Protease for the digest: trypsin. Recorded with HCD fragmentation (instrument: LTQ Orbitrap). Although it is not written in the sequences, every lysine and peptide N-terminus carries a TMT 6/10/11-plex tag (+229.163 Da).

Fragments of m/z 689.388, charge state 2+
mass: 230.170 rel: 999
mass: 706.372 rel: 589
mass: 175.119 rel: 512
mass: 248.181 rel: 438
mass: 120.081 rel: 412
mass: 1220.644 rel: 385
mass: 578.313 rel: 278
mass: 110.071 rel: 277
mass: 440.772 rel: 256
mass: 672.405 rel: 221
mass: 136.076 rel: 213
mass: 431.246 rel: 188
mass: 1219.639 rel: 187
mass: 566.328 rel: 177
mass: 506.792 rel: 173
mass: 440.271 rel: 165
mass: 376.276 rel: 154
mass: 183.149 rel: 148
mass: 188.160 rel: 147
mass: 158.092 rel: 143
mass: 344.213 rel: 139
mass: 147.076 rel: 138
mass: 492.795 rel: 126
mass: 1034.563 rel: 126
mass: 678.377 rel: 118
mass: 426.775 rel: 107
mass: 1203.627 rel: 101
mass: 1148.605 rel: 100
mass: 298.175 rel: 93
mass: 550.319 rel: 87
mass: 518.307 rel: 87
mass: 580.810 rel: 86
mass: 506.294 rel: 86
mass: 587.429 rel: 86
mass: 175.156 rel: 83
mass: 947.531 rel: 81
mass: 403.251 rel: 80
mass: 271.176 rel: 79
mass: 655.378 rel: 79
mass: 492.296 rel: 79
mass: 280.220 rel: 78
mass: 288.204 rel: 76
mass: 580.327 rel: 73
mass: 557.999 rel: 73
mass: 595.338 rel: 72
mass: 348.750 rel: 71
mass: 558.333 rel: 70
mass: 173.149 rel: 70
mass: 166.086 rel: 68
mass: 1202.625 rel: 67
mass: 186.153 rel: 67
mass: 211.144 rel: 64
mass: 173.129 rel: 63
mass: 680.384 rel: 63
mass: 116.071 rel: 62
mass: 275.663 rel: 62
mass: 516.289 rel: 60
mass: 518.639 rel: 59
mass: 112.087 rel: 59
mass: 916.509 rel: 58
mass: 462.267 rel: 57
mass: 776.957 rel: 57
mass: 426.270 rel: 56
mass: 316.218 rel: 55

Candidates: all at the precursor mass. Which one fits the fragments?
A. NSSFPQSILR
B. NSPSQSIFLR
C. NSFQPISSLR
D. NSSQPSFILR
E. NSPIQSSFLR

C, peptide NSFQPISSLR. Matching b and y ions: 6 for A, 6 for B, 11 for C, 6 for D and 6 for E.

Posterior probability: 99%
Peak assignments:
mz,ion
112.09,immonium R-NH3
120.08,immonium F
158.09,y1-NH3
175.12,y1
230.17,whole tag
271.18,y2-NH3
288.20,y2
298.18,PIS internal
316.22,a1
344.21,b1
403.25,a2
431.25,b2
462.27,y4
550.32,a3
578.31,b3
655.38,y6-NH3
672.41,y6
678.38,a4
680.38,p-H2O 2+
706.37,b4
916.51,b6
947.53,y8
1034.56,y9